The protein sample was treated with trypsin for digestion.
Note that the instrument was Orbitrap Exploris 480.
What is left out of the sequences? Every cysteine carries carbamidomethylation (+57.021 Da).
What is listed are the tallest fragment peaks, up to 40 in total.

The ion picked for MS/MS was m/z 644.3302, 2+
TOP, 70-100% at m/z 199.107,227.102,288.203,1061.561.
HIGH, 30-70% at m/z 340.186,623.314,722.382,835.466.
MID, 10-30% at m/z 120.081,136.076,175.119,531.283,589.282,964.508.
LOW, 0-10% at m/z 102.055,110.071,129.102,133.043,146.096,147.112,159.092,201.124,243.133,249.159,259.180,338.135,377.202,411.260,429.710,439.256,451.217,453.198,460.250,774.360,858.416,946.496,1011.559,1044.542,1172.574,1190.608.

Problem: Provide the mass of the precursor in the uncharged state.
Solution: Mass (neutral) 1286.646 Da, computed as (m/z − 1.00728) × 2.

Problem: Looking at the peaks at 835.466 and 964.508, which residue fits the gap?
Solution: The gap comes to 129.042. The residue that fits is glutamate (E), residue mass 129.043.

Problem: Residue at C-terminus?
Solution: Arginine (R).

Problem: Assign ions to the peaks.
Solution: 102.055: immonium E | 136.076: immonium Y | 175.119: y1 | 199.107: a2 | 227.102: b2 | 243.133: int. EL | 288.203: y2 | 340.186: int. PEL | 439.256: int. PELV | 453.198: b4 | 460.250: y4 | 531.283: y9²⁺ | 623.314: y5 | 722.382: y6 | 835.466: y7 | 946.496: y8-H2O | 964.508: y8 | 1044.542: y9-NH3 | 1061.561: y9 | 1190.608: y10

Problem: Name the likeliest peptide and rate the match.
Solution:
  PEPELVYGDLR | 99%

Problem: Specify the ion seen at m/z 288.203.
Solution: The ion at m/z 288.203 is y2, corresponding to the last 2 residues (LR), charge 1+.

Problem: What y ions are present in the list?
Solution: y1, y2, y4, y5, y6, y7, y8, y9 and y10.

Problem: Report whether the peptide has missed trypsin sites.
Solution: No, none.

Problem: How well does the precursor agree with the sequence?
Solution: The calculated m/z equals 644.3326; accordingly, the error equals -3.7 ppm.